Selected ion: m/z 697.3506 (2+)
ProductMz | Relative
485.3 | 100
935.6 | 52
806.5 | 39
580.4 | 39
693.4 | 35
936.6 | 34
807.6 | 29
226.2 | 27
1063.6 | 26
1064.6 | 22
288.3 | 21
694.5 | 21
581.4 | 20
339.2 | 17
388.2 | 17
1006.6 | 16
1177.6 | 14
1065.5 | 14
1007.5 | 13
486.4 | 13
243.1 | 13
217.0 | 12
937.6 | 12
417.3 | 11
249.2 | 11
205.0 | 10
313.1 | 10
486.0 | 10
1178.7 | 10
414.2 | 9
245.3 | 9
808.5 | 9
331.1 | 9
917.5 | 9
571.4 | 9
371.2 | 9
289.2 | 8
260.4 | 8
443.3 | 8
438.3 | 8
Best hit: DTNGAELLYEIR
Confidence in the match: 99%
PTMs: none
Calculated mass: 1392.6885 Da
Precursor error: -1.3 ppm
Share of listed intensity explained: 56%
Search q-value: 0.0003
Cleavage: one end was not made by the enzyme
Interpreted peaks:
217.0: b_2
288.3: y_2
313.1: b_3-H2O
331.1: b_3
371.2: b_4-NH3
388.2: b_4
417.3: y_3
580.4: y_4
581.4: y_4 isotope
693.4: y_5
694.5: y_5 isotope
806.5: y_6
935.6: y_7
936.6: y_7 isotope
1006.6: y_8
1007.5: y_8 isotope
1063.6: y_9
1064.6: y_9 isotope
1177.6: y_10
1178.7: y_10 isotope

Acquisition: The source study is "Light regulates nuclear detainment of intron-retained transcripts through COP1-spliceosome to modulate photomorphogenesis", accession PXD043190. Sample species: Arabidopsis thaliana. Sample conditions: genotype: DCS5 overexpression (YFP tag); treatment: immunoprecipitation bait DCS5 (YFP tag). The protease used was trypsin. Measured on Orbitrap Fusion (HCD). MS2 resolution: low (0.5 m/z tolerance).